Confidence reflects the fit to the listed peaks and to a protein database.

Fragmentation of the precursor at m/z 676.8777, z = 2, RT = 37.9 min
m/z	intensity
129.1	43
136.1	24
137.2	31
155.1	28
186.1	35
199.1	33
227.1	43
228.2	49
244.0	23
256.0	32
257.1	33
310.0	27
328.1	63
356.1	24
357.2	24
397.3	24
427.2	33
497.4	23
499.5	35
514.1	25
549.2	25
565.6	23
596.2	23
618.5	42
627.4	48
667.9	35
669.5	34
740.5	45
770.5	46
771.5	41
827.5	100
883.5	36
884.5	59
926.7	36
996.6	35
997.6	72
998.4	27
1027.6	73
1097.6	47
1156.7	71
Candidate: VPETVSAATQTIK(+8)
Reliability: near certain, 99%
Could also be: none in contention
Modified residues: a heavy SILAC label on K13
Chemical formula: C52[13C]6H101N13[15N]2O21
Bonds covered: 9 of 12
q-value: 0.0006
Protein match: TP53-binding protein 1 (TP53BP1, Q12888)
Neutral mass: 1351.741 Da
Assignments: 155.1: y1, 497.4: y4, 669.5: y6, 740.5: y7, 827.5: y8, 926.7: y9, 1027.6: y10, 1156.7: y11, 627.4: y12^2, 427.2: b4, 137.2: y1-H2O, 667.9: parent-H2O^2

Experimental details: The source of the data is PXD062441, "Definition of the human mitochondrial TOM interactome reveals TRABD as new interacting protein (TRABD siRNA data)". Biological source: Homo sapiens. SILAC-labelled HEK293 Flp-In T-REx cells, siRNA knockdown for 72 h, equal lysate amounts mixed, urea lysis, reduction/alkylation, tryptic in-solution digestion; Vanquish Neo UHPLC coupled to Orbitrap Ascend Tribrid. Sample conditions: strain: HEK293 Flp-In T-REx; material: whole cell lysate; medium: SILAC DMEM high glucose with 10% dialyzed FBS; time: 72 h after siRNA transfection; silac mix: TRABD siRNA versus non-targeting siRNA. Protease: trypsin. The measurements used Orbitrap Ascend as the mass spectrometer and HCD for fragmentation. The fragment scans are low resolution (about ±0.5 m/z).